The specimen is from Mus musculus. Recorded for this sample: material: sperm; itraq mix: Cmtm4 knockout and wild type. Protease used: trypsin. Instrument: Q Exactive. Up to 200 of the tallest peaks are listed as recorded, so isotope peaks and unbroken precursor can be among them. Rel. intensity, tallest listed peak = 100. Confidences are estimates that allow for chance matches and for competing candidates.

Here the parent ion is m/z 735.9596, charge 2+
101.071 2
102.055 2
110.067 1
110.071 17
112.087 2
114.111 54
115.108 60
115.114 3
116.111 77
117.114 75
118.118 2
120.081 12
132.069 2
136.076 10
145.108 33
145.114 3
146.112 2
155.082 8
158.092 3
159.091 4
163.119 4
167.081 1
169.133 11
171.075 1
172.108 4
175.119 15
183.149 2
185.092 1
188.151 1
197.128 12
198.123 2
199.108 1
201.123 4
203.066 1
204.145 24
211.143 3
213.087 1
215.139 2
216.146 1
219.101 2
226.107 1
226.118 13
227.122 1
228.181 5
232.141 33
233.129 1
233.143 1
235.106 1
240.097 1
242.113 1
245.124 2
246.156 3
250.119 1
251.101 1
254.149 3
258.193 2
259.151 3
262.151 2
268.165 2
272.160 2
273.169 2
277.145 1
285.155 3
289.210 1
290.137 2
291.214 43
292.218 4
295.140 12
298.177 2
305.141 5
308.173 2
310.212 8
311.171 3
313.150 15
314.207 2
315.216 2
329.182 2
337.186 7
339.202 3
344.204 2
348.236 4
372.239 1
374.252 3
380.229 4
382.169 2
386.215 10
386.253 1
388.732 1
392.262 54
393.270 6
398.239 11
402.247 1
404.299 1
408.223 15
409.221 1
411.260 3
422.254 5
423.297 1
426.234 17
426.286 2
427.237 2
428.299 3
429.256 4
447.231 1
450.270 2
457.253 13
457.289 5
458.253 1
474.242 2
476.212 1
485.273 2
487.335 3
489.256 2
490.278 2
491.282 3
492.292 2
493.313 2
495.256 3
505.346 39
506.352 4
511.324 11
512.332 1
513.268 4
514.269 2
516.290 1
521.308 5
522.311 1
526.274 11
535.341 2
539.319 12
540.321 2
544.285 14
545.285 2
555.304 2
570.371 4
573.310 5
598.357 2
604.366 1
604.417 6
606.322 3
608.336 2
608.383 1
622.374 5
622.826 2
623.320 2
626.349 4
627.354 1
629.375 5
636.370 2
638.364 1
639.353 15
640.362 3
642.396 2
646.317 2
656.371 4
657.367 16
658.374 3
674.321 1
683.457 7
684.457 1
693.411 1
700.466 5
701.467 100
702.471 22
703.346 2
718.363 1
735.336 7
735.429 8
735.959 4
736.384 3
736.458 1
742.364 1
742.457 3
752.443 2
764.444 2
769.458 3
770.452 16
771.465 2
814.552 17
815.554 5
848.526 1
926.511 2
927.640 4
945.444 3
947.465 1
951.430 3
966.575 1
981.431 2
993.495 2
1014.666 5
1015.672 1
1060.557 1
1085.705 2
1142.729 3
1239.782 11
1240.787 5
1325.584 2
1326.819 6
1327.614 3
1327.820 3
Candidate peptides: {"(itraq4)-SPGASLLPVLTK(itraq4)": "almost certain"}
Modifications: an iTRAQ 4-plex tag on the N-terminus and an iTRAQ 4-plex tag on K12 | Formula: C62[13C]6H119N15[15N]2O18 | Mass error: -1.0 ppm | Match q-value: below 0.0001 | Protein match: Triokinase/FMN cyclase (Tkfc, Q8VC30) | Neutral mass: 1469.905 Da
Identified fragments:
m/z 291.214: y1
m/z 392.262: y2
m/z 505.346: y3
m/z 604.417: y4
m/z 701.467: y5
m/z 814.552: y6
m/z 927.640: y7
m/z 1014.666: y8
m/z 1085.705: y9
m/z 1142.729: y10
m/z 1239.782: y11
m/z 232.141: b1
m/z 386.215: b3
m/z 457.253: b4
m/z 544.285: b5
m/z 657.367: b6
m/z 770.452: b7
m/z 966.575: b9
m/z 374.252: y2-18
m/z 487.335: y3-18
m/z 683.457: y5-18
m/z 526.274: b5-18
m/z 639.353: b6-18
m/z 752.443: b7-18
m/z 204.145: a1
m/z 429.256: a4
m/z 516.290: a5
m/z 629.375: a6
m/z 742.457: a7
m/z 735.959: parent^2+
m/z 155.082: internal-PG
m/z 169.133: internal-PV-28
m/z 183.149: internal-LP-28
m/z 197.128: internal-PV
m/z 201.123: internal-SL
m/z 211.143: internal-LP
m/z 215.139: internal-LT
m/z 226.118: internal-PGA
m/z 254.149: internal-ASL-18
m/z 272.160: internal-ASL
m/z 310.212: internal-LPV
m/z 313.150: internal-PGAS
m/z 314.207: internal-SLL
m/z 329.182: internal-GASL
m/z 411.260: internal-SLLP
m/z 423.297: internal-LLPV
m/z 426.234: internal-PGASL
m/z 539.319: internal-PGASLL
m/z 145.108: tag ion
m/z 114.111: reporter
m/z 115.108: reporter
m/z 115.114: reporter
m/z 116.111: reporter
m/z 117.114: reporter
m/z 118.118: reporter isotope
m/z 146.112: tag ion isotope
m/z 227.122: internal-PGA isotope
m/z 233.143: b1 isotope
m/z 292.218: y1 isotope
m/z 427.237: internal-PGASL isotope
m/z 458.253: b4 isotope
m/z 506.352: y3 isotope
m/z 540.321: internal-PGASLL isotope
m/z 545.285: b5 isotope
m/z 640.362: b6-18 isotope
m/z 658.374: b6 isotope
m/z 684.457: y5-18 isotope
m/z 702.471: y5 isotope
m/z 736.458: parent^2+ isotope
m/z 815.554: y6 isotope
m/z 1015.672: y8 isotope
m/z 1240.787: y11 isotope